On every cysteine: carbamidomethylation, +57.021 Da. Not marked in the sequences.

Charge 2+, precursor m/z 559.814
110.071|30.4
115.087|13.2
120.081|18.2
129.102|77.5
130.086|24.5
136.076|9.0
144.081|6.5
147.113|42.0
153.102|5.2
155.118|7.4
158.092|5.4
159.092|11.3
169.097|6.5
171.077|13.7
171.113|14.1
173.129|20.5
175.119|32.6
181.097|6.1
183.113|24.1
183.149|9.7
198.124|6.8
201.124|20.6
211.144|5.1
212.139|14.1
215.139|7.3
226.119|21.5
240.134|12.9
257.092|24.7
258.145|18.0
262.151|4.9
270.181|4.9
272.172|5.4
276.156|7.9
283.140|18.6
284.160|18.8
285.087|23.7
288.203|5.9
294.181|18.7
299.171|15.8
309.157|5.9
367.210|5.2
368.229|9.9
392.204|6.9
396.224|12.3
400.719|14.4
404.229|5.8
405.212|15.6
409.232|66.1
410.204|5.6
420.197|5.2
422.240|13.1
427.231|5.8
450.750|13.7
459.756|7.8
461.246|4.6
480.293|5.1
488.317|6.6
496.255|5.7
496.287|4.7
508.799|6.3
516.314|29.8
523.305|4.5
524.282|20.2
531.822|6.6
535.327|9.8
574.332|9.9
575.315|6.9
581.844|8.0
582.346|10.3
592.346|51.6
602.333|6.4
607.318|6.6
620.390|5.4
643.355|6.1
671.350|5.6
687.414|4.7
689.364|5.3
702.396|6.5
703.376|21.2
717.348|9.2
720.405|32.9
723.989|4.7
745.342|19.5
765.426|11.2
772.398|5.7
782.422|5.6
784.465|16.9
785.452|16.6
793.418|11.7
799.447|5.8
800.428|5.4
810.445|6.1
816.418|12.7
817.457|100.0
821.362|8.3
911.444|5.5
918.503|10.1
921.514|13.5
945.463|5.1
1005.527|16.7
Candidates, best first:
1) LSTPQGLQFK | almost certain, 99%
Modified residues: none | Molecular formula: C51H83N13O15 | Share of listed intensity explained: 54% | Backbone bonds with an ion: 8 of 9 | Neutral mass: 1117.613 Da
Peak identities: y(7) at 817.457 | y(1)-H2O at 129.102 | y(7)^2 at 409.232 | y(5) at 592.346 | y(1) at 147.113 | y(6) at 720.405 | y(1)-NH3 at 130.086 | b(2)-H2O at 183.113 | internal PQ at 226.119 | y(6)-NH3 at 703.376 | b(2) at 201.124 | a(2) at 173.129 | internal PQGLQ at 524.282 | b(3)-H2O at 284.160 | y(2) at 294.181 | internal PQG at 283.140 | F immonium at 120.081 | internal QGL at 299.171 | y(3)-NH3 at 405.212 | y(7)-NH3^2 at 400.719 | internal GL at 171.113 | y(8)-H2O^2 at 450.750 | y(3) at 422.240 | internal PQGL at 396.224 | y(8) at 918.503 | y(4) at 535.327 | y(8)^2 at 459.756 | y(5)-NH3 at 575.315 | internal PQ-CO at 198.124 | internal QGLQ at 427.231 | y(3)-H2O at 404.229 | internal PQGLQF at 671.350 | y(7)-NH3 at 800.428

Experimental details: Species of origin: Homo sapiens. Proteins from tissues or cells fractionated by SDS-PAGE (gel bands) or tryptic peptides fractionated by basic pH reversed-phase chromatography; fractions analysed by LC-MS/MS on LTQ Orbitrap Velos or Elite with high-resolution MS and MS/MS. The sample: clinical group: histologically normal; time: adult; material: frontal cortex; extract: basic reversed-phase peptide fractionation; method: basic reversed-phase fractionation, LTQ Orbitrap Elite; fraction: 01. Fragmented by HCD.